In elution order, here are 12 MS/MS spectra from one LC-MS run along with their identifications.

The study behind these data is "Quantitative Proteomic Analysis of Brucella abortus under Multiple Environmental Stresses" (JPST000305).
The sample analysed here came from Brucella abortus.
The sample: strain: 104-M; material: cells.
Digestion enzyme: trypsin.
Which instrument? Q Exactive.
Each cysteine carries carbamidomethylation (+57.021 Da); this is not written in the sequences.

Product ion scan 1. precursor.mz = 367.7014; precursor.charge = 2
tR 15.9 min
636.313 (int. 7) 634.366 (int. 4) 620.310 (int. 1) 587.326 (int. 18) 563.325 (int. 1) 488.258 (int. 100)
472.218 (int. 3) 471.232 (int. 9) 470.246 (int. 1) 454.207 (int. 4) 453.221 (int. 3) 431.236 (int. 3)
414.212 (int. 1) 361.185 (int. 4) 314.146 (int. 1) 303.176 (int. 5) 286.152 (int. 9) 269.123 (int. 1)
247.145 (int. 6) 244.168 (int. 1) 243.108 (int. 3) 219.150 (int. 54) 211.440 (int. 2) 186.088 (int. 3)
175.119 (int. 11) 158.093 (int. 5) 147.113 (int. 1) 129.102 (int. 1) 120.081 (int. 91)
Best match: FVGQGAR [99%]
Ion assignments: {"120.08": "imm F", "158.09": "y1-NH3", "175.12": "y1", "186.09": "GQ internal", "219.15": "a2", "243.11": "GQG internal", "247.15": "b2", "286.15": "b3-H2O", "303.18": "y3", "314.15": "GQGA internal", "414.21": "b4-H2O", "431.24": "y4", "471.23": "b5-H2O", "472.22": "b5-NH3", "488.26": "y5", "587.33": "y6"}

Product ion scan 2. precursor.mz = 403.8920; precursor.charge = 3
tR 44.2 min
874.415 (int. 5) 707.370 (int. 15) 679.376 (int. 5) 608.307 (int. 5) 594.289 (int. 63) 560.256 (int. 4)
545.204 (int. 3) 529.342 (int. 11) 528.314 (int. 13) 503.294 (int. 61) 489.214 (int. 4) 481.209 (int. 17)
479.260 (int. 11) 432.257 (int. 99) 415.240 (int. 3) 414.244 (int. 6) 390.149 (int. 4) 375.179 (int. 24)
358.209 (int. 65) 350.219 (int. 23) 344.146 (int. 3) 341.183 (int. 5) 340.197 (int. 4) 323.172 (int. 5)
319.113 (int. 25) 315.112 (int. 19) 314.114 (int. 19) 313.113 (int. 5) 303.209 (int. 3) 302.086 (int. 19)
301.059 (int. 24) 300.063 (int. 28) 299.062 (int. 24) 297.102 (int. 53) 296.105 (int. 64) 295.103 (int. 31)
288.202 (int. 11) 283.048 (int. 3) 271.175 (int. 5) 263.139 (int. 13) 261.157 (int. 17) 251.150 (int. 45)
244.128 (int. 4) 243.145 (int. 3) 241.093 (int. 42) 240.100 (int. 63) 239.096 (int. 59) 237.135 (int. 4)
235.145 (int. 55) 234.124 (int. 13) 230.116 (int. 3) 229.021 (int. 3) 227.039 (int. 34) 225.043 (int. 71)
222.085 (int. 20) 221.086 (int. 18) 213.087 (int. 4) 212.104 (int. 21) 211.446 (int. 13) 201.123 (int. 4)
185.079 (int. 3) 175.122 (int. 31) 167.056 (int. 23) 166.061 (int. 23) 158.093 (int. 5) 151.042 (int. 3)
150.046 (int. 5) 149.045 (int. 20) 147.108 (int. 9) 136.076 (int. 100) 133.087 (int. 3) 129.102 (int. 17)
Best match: IHVEDIAGSLR [99%]
Ion assignments: {"158.09": "y1-NH3", "175.12": "y1", "243.15": "y5-H2O(2+)", "251.15": "b2", "271.18": "y2-NH3", "288.20": "y2", "344.15": "VED internal", "350.22": "b3", "358.21": "y3-NH3", "414.24": "y4-H2O", "432.26": "y4", "479.26": "b4", "481.21": "HVED internal", "503.29": "y5", "594.29": "b5", "679.38": "a6", "707.37": "b6"}

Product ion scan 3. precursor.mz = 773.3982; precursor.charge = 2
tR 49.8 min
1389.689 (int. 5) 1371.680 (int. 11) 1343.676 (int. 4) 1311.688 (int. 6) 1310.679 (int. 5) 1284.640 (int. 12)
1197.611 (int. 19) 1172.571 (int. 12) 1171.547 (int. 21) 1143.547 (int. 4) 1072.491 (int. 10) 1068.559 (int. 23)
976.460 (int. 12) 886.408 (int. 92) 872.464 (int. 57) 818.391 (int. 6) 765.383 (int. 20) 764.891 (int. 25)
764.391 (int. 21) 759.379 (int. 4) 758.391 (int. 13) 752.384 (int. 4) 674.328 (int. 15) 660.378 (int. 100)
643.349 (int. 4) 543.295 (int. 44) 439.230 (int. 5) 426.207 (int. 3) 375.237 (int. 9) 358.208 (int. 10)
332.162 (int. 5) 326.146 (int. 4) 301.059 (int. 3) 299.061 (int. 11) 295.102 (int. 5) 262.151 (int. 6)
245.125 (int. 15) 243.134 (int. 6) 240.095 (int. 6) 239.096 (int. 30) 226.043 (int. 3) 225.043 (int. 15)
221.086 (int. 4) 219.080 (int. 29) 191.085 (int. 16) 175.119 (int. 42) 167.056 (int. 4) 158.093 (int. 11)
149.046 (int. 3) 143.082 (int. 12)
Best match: SMIEGRPDWVLSR [99%]
Ion assignments: {"158.09": "y1-NH3", "175.12": "y1", "191.09": "a2", "219.08": "b2", "243.13": "IE internal", "245.13": "y2-NH3", "262.15": "y2", "332.16": "b3", "358.21": "y3-NH3", "375.24": "y3", "426.21": "GRPD internal", "543.30": "y9(2+)", "643.35": "y5-NH3", "660.38": "y5", "674.33": "b6", "758.39": "y6-NH3", "764.39": "prec-H2O(2+)", "764.89": "prec-NH3(2+)", "872.46": "y7", "886.41": "b8", "1068.56": "y9-NH3", "1072.49": "b9", "1171.55": "b10", "1197.61": "y10-NH3", "1284.64": "b11", "1310.68": "y11-NH3", "1311.69": "y11-NH3 13C", "1343.68": "a12", "1371.68": "b12"}

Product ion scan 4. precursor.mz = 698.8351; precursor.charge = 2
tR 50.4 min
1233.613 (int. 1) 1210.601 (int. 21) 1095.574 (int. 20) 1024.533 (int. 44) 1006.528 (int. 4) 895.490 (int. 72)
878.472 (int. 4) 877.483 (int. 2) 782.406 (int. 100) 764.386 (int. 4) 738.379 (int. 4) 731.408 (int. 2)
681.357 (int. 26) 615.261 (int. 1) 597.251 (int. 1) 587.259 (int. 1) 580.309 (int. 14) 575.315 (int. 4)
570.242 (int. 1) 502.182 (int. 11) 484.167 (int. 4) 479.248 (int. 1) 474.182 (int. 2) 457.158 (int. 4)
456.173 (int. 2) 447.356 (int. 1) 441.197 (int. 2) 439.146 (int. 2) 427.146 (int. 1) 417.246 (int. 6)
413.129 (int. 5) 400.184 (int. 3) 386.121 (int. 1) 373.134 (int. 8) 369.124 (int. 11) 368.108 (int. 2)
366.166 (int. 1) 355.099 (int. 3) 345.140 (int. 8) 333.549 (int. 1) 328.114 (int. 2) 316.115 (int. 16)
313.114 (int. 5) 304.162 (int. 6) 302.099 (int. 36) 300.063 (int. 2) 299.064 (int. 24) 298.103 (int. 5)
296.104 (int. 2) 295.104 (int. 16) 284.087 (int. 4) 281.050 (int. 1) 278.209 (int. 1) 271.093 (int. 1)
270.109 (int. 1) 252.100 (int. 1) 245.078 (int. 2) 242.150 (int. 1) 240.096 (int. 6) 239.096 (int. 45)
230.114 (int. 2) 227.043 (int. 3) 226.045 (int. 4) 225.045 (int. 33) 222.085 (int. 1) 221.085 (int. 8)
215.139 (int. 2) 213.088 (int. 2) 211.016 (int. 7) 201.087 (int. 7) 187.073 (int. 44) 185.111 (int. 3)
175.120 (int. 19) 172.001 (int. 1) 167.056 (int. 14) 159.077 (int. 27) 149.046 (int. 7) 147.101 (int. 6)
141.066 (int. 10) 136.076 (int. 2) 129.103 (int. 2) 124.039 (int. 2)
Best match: GEDAEITTYLER [99%]
Ion assignments: {"136.08": "imm Y", "159.08": "a2", "175.12": "y1", "187.07": "b2", "201.09": "AE internal", "215.14": "IT internal", "245.08": "ED internal", "284.09": "b3-H2O", "298.10": "EDA-H2O internal", "302.10": "b3", "304.16": "y2", "316.12": "EDA internal", "345.14": "a4", "366.17": "TTY internal", "373.13": "b4", "417.25": "y3", "474.18": "a5", "479.25": "ITTY internal", "484.17": "b5-H2O", "502.18": "b5", "580.31": "y4", "597.25": "b6-H2O", "615.26": "b6", "681.36": "y5", "782.41": "y6", "877.48": "y7-H2O", "878.47": "y7-NH3", "895.49": "y7", "1006.53": "y8-H2O", "1024.53": "y8", "1095.57": "y9", "1210.60": "y10"}

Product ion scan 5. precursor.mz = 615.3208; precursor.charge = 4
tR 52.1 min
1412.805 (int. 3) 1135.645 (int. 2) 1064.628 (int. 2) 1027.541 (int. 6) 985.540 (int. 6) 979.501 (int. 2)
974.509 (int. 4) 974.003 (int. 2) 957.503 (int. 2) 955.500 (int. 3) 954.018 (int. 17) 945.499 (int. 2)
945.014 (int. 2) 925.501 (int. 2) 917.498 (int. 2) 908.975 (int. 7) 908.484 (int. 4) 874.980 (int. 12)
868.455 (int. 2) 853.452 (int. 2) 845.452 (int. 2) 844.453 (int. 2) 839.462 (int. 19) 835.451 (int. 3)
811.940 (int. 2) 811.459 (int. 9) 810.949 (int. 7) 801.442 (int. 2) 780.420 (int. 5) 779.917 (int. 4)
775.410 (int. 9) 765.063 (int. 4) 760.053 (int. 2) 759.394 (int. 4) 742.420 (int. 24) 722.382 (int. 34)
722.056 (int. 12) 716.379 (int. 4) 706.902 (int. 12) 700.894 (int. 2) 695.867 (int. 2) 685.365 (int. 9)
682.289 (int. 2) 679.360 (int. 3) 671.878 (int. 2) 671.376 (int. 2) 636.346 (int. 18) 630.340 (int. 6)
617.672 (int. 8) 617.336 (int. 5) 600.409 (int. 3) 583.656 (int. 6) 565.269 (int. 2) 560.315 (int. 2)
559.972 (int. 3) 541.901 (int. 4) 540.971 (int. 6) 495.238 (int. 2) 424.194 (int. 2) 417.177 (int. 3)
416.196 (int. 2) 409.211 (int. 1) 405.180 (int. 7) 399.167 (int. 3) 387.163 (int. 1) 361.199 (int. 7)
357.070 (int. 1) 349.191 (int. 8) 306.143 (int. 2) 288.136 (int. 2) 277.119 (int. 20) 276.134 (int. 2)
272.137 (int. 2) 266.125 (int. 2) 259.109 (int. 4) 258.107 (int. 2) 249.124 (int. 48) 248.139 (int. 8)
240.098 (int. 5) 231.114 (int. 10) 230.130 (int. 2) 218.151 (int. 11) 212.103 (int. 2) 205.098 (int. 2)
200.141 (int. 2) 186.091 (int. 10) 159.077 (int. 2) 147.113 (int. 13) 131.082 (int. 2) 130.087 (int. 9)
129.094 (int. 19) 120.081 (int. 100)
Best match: FEQFGTAGHAASIRPIPLSEMAK [99%]
Ion assignments: {"120.08": "imm F", "130.09": "y1-NH3", "131.08": "GT-CO internal", "147.11": "y1", "159.08": "GT internal", "200.14": "y2-H2O", "205.10": "FG internal", "218.15": "y2", "240.10": "EQ-H2O internal", "248.14": "QF-CO internal", "249.12": "a2", "258.11": "EQ internal", "259.11": "b2-H2O", "266.13": "AGH internal", "276.13": "QF internal", "277.12": "b2", "288.14": "FGT-H2O internal", "306.14": "FGT internal", "349.19": "y3", "387.16": "b3-H2O", "405.18": "b3", "540.97": "y15(3+)", "559.97": "y16(3+)", "565.27": "y5", "583.66": "y17(3+)", "617.34": "y18(3+)", "617.67": "y18(3+) 13C", "636.35": "y19(3+)", "671.38": "y12(2+)", "671.88": "y12(2+) 13C", "685.37": "y20(3+)", "706.90": "y13(2+)", "742.42": "y14(2+)", "775.41": "y7", "810.95": "y15(2+)", "839.46": "y16(2+)", "874.98": "y17(2+)", "925.50": "y18(2+)", "945.01": "y19-H2O(2+)", "945.50": "y19-NH3(2+)", "954.02": "y19(2+)", "985.54": "y9", "1027.54": "y20(2+)", "1412.81": "y13"}

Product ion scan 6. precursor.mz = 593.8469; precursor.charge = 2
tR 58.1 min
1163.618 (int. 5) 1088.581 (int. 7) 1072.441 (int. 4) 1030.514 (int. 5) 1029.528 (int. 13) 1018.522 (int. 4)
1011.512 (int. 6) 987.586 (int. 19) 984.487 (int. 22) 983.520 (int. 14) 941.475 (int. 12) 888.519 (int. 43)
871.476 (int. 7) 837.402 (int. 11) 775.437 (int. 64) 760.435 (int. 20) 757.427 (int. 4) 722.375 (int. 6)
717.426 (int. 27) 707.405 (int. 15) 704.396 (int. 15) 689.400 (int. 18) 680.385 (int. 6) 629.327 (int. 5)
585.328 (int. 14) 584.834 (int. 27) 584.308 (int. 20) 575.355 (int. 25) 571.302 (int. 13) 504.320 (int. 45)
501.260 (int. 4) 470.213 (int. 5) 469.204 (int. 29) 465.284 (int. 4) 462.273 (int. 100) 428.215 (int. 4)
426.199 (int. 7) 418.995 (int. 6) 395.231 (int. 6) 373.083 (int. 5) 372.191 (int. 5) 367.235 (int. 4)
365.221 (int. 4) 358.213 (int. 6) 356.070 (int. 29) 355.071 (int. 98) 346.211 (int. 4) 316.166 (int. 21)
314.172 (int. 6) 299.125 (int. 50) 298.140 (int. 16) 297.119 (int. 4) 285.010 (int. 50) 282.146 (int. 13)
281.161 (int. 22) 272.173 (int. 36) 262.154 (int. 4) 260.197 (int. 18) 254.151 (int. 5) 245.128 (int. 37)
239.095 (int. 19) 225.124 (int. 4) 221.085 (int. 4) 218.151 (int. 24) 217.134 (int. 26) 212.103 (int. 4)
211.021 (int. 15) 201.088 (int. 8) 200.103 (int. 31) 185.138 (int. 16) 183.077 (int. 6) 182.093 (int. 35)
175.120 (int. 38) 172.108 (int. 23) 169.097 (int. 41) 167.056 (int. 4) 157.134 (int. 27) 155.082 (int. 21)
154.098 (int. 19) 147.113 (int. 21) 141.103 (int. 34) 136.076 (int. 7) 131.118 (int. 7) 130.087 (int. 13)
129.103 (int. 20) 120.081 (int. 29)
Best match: QAVIAELPFAK [99%]
Ion assignments: {"120.08": "imm F", "129.10": "y1-H2O", "130.09": "y1-NH3", "147.11": "y1", "172.11": "a2", "182.09": "b2-H2O", "183.08": "b2-NH3", "200.10": "b2", "218.15": "y2", "281.16": "b3-H2O", "282.15": "b3-NH3", "314.17": "IAE internal", "316.17": "PFA internal", "358.21": "LPF internal", "365.22": "y3", "395.23": "b4-NH3", "462.27": "y4", "465.28": "b5-H2O", "575.36": "y5", "584.83": "prec-H2O(2+)", "585.33": "prec-NH3(2+)", "704.40": "y6", "707.41": "b7-H2O", "757.43": "y7-H2O", "775.44": "y7", "888.52": "y8", "987.59": "y9"}

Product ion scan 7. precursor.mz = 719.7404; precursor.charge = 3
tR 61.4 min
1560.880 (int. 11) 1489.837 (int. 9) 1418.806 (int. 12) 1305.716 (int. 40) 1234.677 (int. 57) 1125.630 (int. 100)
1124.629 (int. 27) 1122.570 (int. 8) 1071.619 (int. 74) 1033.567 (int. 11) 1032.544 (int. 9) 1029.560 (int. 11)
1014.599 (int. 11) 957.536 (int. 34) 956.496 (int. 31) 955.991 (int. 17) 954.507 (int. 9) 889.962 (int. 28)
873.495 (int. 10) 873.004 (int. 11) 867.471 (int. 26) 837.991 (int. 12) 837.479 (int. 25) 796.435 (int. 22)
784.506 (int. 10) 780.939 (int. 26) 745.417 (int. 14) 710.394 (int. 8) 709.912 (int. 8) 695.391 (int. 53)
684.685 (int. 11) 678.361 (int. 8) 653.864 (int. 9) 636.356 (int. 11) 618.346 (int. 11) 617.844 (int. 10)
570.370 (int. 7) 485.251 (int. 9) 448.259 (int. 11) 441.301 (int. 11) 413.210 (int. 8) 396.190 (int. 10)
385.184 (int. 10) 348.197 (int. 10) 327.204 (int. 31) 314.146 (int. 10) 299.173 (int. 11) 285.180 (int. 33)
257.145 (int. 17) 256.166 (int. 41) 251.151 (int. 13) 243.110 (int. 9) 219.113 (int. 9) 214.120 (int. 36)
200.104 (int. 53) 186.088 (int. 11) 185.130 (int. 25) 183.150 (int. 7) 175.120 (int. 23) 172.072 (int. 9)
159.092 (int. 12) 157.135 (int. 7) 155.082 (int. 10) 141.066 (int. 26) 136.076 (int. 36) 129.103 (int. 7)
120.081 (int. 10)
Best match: VGGAQAIAALAYGTETIRPVAK [99%]
Ion assignments: {"129.10": "a2", "136.08": "imm Y", "186.09": "GGA internal", "214.12": "b3", "256.17": "AIA internal", "314.15": "GGAQ internal", "327.20": "AIAA internal", "396.19": "b5-NH3", "413.21": "b5", "570.37": "y5", "617.84": "y11(2+)", "618.35": "y11(2+) 13C", "709.91": "y13(2+)", "745.42": "y14(2+)", "780.94": "y15(2+)", "784.51": "y7", "837.48": "y16(2+)", "873.00": "y17(2+)", "1014.60": "y9", "1029.56": "y21(2+)", "1071.62": "y10", "1234.68": "y11", "1305.72": "y12", "1418.81": "y13", "1489.84": "y14", "1560.88": "y15"}

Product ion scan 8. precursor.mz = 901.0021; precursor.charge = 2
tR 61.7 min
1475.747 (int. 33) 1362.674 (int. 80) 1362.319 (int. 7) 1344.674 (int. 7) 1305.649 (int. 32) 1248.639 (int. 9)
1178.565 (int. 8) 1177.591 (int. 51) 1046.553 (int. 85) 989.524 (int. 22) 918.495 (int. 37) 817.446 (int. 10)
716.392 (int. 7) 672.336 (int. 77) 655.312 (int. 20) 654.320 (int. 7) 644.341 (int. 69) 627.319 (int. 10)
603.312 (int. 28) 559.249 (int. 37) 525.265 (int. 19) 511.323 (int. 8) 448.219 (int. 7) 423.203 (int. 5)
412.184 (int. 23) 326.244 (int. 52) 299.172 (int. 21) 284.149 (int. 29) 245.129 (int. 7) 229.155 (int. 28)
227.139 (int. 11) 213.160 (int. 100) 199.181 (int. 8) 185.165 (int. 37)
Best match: LVILGGAMGATTLNADGVK [99%]
Ion assignments: {"185.17": "a2", "213.16": "b2", "229.16": "y2-NH3", "299.17": "LNA internal", "326.24": "b3", "603.31": "y6", "716.39": "y7", "817.45": "y8", "918.50": "y9", "989.52": "y10", "1046.55": "y11", "1177.59": "y12", "1248.64": "y13", "1305.65": "y14", "1344.67": "y15-H2O", "1362.67": "y15", "1475.75": "y16"}

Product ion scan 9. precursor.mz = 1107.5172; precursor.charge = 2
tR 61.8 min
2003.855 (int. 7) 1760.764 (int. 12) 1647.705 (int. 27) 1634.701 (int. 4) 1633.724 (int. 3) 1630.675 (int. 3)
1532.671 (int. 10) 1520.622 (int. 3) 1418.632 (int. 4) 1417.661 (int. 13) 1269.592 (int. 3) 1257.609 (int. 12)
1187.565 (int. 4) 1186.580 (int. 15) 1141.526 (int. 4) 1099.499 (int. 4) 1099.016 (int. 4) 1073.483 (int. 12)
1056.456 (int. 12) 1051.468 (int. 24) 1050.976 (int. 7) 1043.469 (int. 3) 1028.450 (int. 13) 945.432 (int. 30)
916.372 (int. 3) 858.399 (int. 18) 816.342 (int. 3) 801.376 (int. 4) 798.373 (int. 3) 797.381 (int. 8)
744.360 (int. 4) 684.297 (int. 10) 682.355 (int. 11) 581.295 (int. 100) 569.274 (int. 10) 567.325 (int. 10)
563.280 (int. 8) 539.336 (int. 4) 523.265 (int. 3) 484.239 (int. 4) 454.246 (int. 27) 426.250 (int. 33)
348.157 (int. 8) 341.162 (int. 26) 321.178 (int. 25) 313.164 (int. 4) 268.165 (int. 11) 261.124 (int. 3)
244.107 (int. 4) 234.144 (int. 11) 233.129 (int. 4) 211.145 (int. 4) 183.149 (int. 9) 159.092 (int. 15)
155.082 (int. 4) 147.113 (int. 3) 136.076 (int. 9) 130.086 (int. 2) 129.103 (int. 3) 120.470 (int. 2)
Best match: LPGWIDDCALQSGGYPYSSK [99%]
Ion assignments: {"129.10": "y1-H2O", "130.09": "y1-NH3", "136.08": "imm Y", "147.11": "y1", "155.08": "PG internal", "159.09": "imm W", "183.15": "a2", "211.15": "b2", "233.13": "YP-CO internal", "234.14": "y2", "244.11": "GW internal", "261.12": "YP internal", "268.17": "b3", "321.18": "y3", "341.16": "PGW internal", "348.16": "PYS internal", "426.25": "a4", "454.25": "b4", "484.24": "y4", "539.34": "a5", "563.28": "y5-H2O", "567.33": "b5", "569.27": "PGWID internal", "581.30": "y5", "682.36": "b6", "684.30": "PGWIDD internal", "744.36": "y6", "797.38": "b7", "801.38": "y7", "858.40": "y8", "945.43": "y9", "1028.45": "b9", "1050.98": "y19(2+)", "1056.46": "y10-NH3", "1073.48": "y10", "1099.02": "prec-NH3(2+)", "1141.53": "b10", "1186.58": "y11", "1257.61": "y12", "1269.59": "b11", "1417.66": "y13", "1532.67": "y14", "1630.68": "y15-NH3", "1633.72": "b15", "1647.71": "y15", "1760.76": "y16", "2003.86": "y18"}

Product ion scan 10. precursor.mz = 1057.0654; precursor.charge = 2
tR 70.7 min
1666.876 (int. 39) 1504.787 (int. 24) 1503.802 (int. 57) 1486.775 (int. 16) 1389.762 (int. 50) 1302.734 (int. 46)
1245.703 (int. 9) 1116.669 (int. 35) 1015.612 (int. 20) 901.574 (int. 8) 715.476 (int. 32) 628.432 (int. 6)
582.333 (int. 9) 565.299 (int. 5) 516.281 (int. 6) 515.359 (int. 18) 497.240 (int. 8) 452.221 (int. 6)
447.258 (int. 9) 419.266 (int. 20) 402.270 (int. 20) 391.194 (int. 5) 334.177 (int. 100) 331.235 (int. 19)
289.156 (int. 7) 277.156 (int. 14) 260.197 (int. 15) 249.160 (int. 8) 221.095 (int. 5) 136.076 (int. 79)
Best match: LGYLYNSGETNSVSLLAALK [99%]
Ion assignments: {"136.08": "imm Y", "221.10": "GY internal", "249.16": "YL-CO internal", "260.20": "y2", "277.16": "YL internal", "331.24": "y3", "334.18": "b3", "402.27": "y4", "419.27": "a4", "447.26": "b4", "497.24": "GYLY internal", "515.36": "y5", "628.43": "y6", "715.48": "y7", "901.57": "y9", "1015.61": "y10", "1116.67": "y11", "1245.70": "y12", "1302.73": "y13", "1389.76": "y14", "1486.78": "y15-NH3", "1503.80": "y15", "1666.88": "y16"}

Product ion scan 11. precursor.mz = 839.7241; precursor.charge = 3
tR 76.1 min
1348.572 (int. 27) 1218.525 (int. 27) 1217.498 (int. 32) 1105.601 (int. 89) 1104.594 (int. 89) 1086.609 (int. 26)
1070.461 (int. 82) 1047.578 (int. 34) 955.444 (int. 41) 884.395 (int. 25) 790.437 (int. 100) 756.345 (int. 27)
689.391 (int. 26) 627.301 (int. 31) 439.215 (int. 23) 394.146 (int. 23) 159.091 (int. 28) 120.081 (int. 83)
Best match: MSIPINELEAAMFDAQETSYEK [90%]
Ion assignments: {"120.08": "imm F", "439.22": "y3", "627.30": "y5", "756.35": "y6", "884.40": "y7", "955.44": "y8", "1070.46": "y9", "1348.57": "y11"}
Probably co-isolated: VGDWVVAVGNPFGLGGTVTSGIVSAR, charge 3, m/z 839.12; its peaks: y7 689.39, y8 790.44, y11 1047.58, y12 1104.59

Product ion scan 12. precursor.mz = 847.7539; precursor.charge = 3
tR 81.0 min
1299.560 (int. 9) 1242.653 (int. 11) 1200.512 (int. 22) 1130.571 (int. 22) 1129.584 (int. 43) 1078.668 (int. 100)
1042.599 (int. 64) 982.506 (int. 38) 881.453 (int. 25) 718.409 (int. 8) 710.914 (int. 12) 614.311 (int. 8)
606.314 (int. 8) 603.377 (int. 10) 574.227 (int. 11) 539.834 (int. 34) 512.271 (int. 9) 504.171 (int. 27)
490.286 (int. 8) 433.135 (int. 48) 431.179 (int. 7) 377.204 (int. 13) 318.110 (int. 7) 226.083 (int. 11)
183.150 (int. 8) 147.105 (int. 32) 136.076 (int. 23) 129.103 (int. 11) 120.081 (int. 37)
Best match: WSDGQPVTVDDVLFTYDILTEK [90%]
Ion assignments: {"120.08": "imm F", "129.10": "y1-H2O", "136.08": "imm Y", "377.20": "y3", "431.18": "TVDD internal", "490.29": "y4", "512.27": "PVTVD internal", "574.23": "b5", "603.38": "y5", "718.41": "y6", "881.45": "y7", "982.51": "y8", "1129.58": "y9", "1200.51": "b11", "1242.65": "y10", "1299.56": "b12"}